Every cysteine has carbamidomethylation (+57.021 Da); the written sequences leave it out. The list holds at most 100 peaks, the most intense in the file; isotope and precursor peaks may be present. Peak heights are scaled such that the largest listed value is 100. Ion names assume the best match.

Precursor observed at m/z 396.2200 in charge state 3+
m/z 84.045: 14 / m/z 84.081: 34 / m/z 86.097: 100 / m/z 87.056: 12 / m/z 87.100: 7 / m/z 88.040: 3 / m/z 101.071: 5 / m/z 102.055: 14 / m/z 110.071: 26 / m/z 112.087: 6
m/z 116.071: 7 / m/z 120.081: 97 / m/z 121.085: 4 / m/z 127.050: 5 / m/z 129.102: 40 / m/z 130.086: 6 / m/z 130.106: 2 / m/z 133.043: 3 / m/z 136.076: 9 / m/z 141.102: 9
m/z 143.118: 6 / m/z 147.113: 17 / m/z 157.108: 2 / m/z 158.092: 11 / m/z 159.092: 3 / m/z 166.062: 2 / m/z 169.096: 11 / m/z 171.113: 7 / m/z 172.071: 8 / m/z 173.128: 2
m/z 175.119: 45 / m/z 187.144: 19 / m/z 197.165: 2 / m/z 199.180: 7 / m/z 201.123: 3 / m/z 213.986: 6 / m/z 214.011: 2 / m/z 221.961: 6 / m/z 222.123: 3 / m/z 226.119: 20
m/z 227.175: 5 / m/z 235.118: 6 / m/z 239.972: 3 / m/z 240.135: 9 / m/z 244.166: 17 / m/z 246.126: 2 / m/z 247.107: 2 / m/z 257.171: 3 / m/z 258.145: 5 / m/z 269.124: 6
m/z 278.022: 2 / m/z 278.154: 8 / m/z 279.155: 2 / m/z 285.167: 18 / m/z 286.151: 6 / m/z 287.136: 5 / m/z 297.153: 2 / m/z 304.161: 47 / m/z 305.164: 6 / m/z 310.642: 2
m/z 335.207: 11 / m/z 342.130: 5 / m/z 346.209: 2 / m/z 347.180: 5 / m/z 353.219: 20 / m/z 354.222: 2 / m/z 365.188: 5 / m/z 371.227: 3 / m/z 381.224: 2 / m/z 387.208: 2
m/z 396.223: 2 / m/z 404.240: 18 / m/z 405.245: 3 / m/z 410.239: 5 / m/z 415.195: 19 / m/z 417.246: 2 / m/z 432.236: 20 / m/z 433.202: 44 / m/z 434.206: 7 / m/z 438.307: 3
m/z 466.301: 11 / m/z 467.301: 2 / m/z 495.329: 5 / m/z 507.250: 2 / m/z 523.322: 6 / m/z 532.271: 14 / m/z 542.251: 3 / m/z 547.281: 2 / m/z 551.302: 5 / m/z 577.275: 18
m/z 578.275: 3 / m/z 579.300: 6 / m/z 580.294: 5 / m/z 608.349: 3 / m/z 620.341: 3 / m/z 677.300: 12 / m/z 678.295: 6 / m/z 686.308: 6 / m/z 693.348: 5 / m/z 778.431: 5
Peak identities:
m/z 147.113: y1 +K
m/z 244.166: y2 +P
m/z 381.224: y3 +H
m/z 608.349: y5 +NI
m/z 285.167: b2 +RQ
m/z 432.236: b3 +F
m/z 579.300: b4 +F
m/z 693.348: b5 +N
m/z 347.180: b5^2
m/z 129.102: y1-H2O
m/z 130.086: y1-NH3
m/z 257.171: a2
m/z 404.240: a3
m/z 396.223: precursor^3
m/z 84.045: immonium Q-NH3
m/z 84.081: immonium K-NH3
m/z 86.097: immonium L/I
m/z 87.056: immonium N
m/z 101.071: immonium Q
m/z 110.071: immonium H
m/z 112.087: immonium R-NH3
m/z 120.081: immonium F
m/z 87.100: immonium L/I+i
m/z 121.085: immonium F+i
m/z 130.106: y1-H2O+i
m/z 405.245: a3+i
Leading candidate: RQFFNIHPK - probable, 95%
Molecular formula: C56H83N17O12; Calculated monoisotopic mass: 1185.6407 Da; Precursor mass error: -2.1 ppm; Intensity explained: 45%; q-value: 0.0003; Protein's organism: Dreissena polymorpha

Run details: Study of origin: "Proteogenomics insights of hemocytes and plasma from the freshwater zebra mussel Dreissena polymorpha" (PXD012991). Organism: Dreissena polymorpha. The enzyme used for digestion was trypsin. Mass spectrometer: Q Exactive.